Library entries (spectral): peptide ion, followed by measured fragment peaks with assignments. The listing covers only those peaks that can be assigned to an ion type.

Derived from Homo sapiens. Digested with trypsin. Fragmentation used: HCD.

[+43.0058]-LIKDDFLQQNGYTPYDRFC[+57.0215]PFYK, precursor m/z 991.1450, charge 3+
120.081 12 imm(F)
129.102 100 a1
130.086 15 y1-NH3
136.076 32 imm(Y)
147.113 16 y1
157.097 28 b1
242.186 8 a2
270.181 10 b2
310.176 32 y2
359.156 10 internal KDD
378.130 12 internal DDF
491.213 10 internal DDFL
506.223 8 internal KDDF
554.298 31 y4
696.822 10 y10²⁺
747.351 9 y11²⁺
901.412 10 y21³⁺
969.930 10 y15-NH3²⁺
1017.498 20 y7
1033.956 10 y16-NH3²⁺
1230.061 12 y19²⁺
1287.574 18 y20²⁺
1351.618 20 y21²⁺
1392.642 70 y10
1493.685 32 y11
1656.752 8 y12
1713.769 13 y13
1827.810 12 y14
Confidence in the match: 0.99

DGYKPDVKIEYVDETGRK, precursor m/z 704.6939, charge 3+
213.087 16 internal PD
312.155 21 internal PDV
440.251 33 internal KPDV
461.283 23 y4
499.769 16 b9-H2O²⁺
553.338 15 internal PDVKI
573.296 19 b10²⁺
590.327 51 y5
676.295 42 b6
682.376 15 internal PDVKIE
699.022 20 precursor-NH3³⁺
718.892 32 y12²⁺
775.363 61 b7
804.422 77 y7
824.931 92 y14²⁺
903.461 27 b8
967.486 100 y8
1078.523 14 y9-H2O
1096.529 97 y9
1209.615 44 y10
Confidence in the match: 0.99

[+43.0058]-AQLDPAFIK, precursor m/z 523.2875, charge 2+
101.071 41 imm(Q)
115.050 30 b1
120.081 16 imm(F)
129.102 19 y1-H2O
130.087 17 y1-NH3
147.113 33 y1
226.082 13 b2-NH3
243.109 61 b2
260.197 16 y2
316.165 13 internal PAF
407.266 11 y3
457.261 21 y8-H2O²⁺
575.355 100 y5
690.383 55 y6
803.466 65 y7
914.499 13 y8-NH3
931.534 10 y8
Confidence in the match: 0.99

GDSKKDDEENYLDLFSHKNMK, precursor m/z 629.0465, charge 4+
102.055 22 imm(E)
110.072 31 imm(H)
120.081 44 imm(F)
129.102 100 y1-H2O
130.086 19 y1-NH3
136.076 69 imm(Y)
145.061 8 a2
147.113 23 y1
173.056 12 b2
201.123 16 internal LD-CO
216.134 10 internal SK
225.099 7 internal SH
229.118 11 internal LD
250.119 15 internal NY-CO
266.161 7 internal HK
278.114 7 internal NY
278.154 7 y2
392.192 17 y3
446.231 6 y7²⁺
502.773 8 y8²⁺
520.293 13 y4
560.289 11 y9²⁺
616.827 10 y10²⁺
657.353 10 y5
698.358 6 y11²⁺
744.382 22 y6
746.333 7 b7
891.453 12 y7
1119.569 7 y9
Confidence in the match: 0.99